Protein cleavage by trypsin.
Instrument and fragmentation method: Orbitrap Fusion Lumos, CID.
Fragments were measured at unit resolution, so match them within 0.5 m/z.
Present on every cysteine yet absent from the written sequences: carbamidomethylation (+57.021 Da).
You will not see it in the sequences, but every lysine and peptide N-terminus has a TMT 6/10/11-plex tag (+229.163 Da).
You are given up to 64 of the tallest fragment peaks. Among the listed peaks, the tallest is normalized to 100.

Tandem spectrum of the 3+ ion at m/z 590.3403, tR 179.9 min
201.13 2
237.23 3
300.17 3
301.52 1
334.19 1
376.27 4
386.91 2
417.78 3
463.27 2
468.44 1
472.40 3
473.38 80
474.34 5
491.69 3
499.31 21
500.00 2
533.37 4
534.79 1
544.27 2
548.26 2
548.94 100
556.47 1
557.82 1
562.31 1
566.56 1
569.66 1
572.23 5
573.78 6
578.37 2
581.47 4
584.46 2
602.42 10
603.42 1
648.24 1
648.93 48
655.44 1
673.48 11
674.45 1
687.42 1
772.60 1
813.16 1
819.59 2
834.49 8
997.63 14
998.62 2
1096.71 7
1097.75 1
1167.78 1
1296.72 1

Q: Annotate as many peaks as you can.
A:
237.23 y2(2+)
376.27 y1
417.78 b5(2+)
473.38 y2
474.34 y2 13C
499.31 b6(2+)
548.94 b7(2+)
602.42 y3
603.42 y3 13C
648.93 b9(2+)
673.48 y4
674.45 y4 13C
834.49 b5
997.63 b6
998.62 b6 13C
1096.71 b7
1097.75 b7 13C
1296.72 b9

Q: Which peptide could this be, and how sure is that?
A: VVQMFYVAEPK
Est. probability: 0.99